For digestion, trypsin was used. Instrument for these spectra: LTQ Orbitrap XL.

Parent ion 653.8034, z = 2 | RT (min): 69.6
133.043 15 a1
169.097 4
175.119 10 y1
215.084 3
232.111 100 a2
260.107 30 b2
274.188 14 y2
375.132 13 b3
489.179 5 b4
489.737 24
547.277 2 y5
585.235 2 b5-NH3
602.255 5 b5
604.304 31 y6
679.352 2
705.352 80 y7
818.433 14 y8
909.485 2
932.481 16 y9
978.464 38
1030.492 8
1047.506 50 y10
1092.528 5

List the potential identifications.
C[+57.0215]VDNLTGSGEVR (high, 99%)